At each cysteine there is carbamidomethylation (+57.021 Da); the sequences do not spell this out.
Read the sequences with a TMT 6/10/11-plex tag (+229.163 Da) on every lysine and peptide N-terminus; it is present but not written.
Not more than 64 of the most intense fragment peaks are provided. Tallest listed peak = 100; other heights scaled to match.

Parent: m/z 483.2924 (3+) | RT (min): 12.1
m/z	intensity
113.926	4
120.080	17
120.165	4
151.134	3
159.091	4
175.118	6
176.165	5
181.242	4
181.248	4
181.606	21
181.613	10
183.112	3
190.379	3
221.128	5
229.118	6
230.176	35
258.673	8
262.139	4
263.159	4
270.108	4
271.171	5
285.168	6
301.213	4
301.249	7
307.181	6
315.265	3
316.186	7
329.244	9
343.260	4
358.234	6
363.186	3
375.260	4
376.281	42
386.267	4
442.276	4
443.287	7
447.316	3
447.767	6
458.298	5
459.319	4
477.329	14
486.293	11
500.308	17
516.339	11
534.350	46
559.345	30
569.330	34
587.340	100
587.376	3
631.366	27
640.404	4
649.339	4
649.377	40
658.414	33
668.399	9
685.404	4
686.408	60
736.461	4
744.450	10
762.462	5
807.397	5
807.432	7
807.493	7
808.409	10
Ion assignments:
* 587.340 = b5
* 686.408 = b6
* 534.350 = y3
* 376.281 = y1
* 649.377 = y4
* 569.330 = b5-H2O
* 658.414 = a6
* 559.345 = a5
* 631.366 = y4-H2O
* 500.308 = b4
* 477.329 = y2
* 516.339 = y3-H2O
* 744.450 = y5-H2O
* 329.244 = b1
* 668.399 = b6-H2O
* 258.673 = y3-H2O++
* 316.186 = y4-H2O++
* 301.249 = a1
* 443.287 = b3
* 762.462 = y5
* 459.319 = y2-H2O
* 386.267 = b2
Rank 1: VGGGSVLDGTK
Estimated probability: 99%
Elemental formula: C57[13C]8H112N14[15N]2O20; Monoisotopic mass: 1446.8448 Da; Intensity explained: 67%; Backbone bonds with an ion: 10 of 10; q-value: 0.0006; Protein: NADPH-dependent aldehyde reductase YqhD (yqhD, Q46856); Protein positions: 92-102; Neutral mass: 1446.855 Da; Specificity: one end was not made by the enzyme; Residues whose order the peaks leave open: none

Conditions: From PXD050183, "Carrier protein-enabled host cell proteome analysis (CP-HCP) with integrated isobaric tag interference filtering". The specimen is from Escherichia coli. Conditions of this sample: strain: DH5-alpha; material: cell lysate digest; medium: LB broth. Peptides were produced with trypsin as the protease. For these measurements the instrument was Orbitrap Fusion and fragmentation was done by HCD.